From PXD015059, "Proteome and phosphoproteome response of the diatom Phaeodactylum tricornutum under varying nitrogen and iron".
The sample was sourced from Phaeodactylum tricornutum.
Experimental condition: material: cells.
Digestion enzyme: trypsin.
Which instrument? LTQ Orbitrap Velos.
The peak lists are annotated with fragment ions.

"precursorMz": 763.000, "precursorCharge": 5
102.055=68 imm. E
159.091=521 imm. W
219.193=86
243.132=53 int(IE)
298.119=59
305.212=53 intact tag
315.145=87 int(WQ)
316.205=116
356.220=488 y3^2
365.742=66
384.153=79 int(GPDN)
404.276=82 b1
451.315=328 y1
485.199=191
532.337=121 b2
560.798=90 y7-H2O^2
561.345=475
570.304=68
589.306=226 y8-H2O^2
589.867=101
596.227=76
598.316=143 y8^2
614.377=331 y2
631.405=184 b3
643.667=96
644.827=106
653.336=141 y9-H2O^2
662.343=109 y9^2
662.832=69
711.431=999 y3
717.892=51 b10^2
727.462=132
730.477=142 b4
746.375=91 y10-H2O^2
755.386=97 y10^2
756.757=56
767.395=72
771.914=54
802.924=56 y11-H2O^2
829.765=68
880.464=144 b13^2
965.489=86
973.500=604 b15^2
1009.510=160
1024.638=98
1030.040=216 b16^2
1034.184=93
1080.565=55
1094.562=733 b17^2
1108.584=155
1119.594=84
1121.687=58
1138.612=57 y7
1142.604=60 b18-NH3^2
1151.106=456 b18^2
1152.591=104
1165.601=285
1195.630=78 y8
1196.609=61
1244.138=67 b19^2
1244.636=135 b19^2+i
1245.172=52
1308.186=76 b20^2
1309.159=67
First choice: [iTRAQ8plex]-VQVVM[Oxidation]NTEGRPLDADIELWQGPDNTPYK[iTRAQ8plex] with an M+1 precursor, 95%
PTMs: an iTRAQ 8-plex tag on the N-terminus, oxidation on M5 and an iTRAQ 8-plex tag on K28 | Elemental formula: C154[13C]14H265N43[15N]2O53S | Theoretical neutral mass: 3808.9555 Da | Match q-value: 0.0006 | Observed mass: 3809.964 Da (M+1 peak)